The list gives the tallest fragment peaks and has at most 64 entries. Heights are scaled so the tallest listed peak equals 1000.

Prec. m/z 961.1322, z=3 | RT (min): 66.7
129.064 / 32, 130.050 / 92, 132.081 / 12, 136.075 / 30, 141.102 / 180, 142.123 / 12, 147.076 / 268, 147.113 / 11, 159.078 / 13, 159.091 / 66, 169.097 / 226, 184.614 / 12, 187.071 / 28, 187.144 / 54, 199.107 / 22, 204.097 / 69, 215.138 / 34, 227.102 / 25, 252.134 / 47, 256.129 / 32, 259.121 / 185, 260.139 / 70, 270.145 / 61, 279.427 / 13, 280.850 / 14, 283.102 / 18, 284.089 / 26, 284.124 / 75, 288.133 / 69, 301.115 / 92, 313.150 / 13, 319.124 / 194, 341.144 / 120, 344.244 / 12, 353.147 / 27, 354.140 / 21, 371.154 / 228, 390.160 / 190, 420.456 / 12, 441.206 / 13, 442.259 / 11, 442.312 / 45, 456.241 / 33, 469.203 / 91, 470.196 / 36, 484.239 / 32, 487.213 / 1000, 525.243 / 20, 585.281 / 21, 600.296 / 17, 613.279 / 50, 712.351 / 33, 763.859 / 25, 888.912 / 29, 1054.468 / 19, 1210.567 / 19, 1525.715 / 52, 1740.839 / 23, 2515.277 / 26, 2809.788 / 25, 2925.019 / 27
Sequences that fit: {"ITPASDIEVIDREGNEPATWSIPADGQ": "90%"}
Elemental formula: C124H193N33O46 | Mass error: -1.0 ppm | Cleavages seen: 8 of 26 | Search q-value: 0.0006 | Measured neutral mass: 2880.375 Da | Order not shown by the fragments: I1-T2, P3-D6, I7-S21
Assigned peaks:
129.064	y1-H2O
130.050	y1-NH3
141.102	internal PA-CO
147.076	y1
159.091	imm W
169.097	internal PA
187.071	y2-NH3
187.144	a2
199.107	internal TP
204.097	y2
215.138	b2
227.102	internal EP
252.134	internal TPA-H2O
256.129	internal PAS
260.139	internal TW-CO
270.145	internal TPA
284.124	internal PAD
288.133	internal TW
301.115	y3-H2O
319.124	y3
341.144	internal NEP
371.154	internal PASD
390.160	y4
469.203	y5-H2O
484.239	internal PASDI
487.213	y5
585.281	b6
600.296	y6
613.279	internal PASDIE

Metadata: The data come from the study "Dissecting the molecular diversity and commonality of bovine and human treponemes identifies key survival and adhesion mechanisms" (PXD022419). The digesting enzyme was trypsin. Run on Q Exactive.